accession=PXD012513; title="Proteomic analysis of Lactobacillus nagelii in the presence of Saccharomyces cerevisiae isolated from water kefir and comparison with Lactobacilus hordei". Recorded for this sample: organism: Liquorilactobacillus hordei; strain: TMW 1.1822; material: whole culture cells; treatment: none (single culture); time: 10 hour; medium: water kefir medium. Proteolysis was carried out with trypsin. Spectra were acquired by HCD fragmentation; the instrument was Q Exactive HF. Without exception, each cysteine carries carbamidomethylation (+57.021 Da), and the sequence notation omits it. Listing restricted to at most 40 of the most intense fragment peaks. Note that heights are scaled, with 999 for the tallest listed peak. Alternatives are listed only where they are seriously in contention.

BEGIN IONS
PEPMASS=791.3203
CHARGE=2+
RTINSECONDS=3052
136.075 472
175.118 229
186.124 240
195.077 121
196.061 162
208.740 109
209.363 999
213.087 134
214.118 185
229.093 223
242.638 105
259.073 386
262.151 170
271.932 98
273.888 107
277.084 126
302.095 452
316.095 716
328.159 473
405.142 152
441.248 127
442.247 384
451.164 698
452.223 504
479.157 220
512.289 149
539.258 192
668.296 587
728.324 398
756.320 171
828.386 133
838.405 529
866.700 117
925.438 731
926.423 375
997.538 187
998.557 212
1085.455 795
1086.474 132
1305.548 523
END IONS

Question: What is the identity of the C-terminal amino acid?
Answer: Arginine [R].

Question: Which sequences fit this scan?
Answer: EM(ox)GYCSGIENYSR
Confidence in the match: 0.99

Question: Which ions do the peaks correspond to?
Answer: 136.075 = immonium Y; 175.118 = y1; 213.087 = b2-CH4SO; 259.073 = b2-H2O; 262.151 = y2; 277.084 = b2; 316.095 = b3-H2O; 479.157 = b4-H2O; 539.258 = y4; 668.296 = y5; 838.405 = y7; 925.438 = y8; 1085.455 = y9; 1305.548 = y11